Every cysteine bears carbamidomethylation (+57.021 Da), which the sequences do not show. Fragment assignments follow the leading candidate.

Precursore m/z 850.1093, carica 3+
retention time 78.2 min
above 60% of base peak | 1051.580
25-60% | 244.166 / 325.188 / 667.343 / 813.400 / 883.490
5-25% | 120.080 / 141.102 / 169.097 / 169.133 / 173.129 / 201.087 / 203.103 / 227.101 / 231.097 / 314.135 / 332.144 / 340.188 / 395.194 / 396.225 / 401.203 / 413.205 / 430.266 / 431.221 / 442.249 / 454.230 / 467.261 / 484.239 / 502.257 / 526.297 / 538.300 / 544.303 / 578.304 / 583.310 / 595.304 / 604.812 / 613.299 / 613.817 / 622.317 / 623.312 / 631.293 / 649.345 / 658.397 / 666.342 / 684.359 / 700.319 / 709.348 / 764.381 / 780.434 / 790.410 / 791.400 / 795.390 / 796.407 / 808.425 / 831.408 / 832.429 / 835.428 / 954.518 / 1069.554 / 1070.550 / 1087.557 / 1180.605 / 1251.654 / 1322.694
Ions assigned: 1051.58 = y10; 325.19 = internal PVQ; 883.49 = y8; 244.17 = y2; 813.40 = b8-H2O; 396.23 = internal PVQA; 442.25 = y8^2; 467.26 = internal PVQAA; 1251.65 = y12; 314.14 = b3-H2O; 526.30 = y10^2; 538.30 = internal PVQAAA; 231.10 = b2; 700.32 = b7-H2O; 831.41 = b8; 413.21 = b4-H2O; 622.32 = internal PAPEIN; 395.19 = internal EPAP; 141.10 = internal PA-CO; 1322.69 = y13; 332.14 = b3; 954.52 = y9; 1180.61 = y11; 430.27 = y4; 169.10 = internal PA; 201.09 = internal AE; 484.24 = b5-H2O; 502.26 = b5; 203.10 = a2; 227.10 = internal EP; 631.29 = b6; 544.30 = y5; 340.19 = internal PEI; 431.22 = b4; 401.20 = internal ETVA; 454.23 = internal PEIN
ID: TETVAESIPVQAAAEPAPEINSVPK
Est. probability: 99%
Also possible: -
Mods: none
Elemental formula: C111H182N28O40
Share of listed intensity explained: 68%
Backbone bonds with an ion: 15 of 24
From protein: Rhodanese-like domain-containing protein 4 (KIW84_045442, A0A9D5ARR1)
Protein positions: 433-457

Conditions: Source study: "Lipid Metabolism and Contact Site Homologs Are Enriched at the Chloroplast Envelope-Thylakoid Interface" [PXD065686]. Sample species: Lathyrus oleraceus. The sample: material: chloroplast membrane fraction; extract: sucrose gradient membrane fraction, in-gel tryptic digest. Proteins were digested with trypsin. For these measurements the instrument was Orbitrap Eclipse.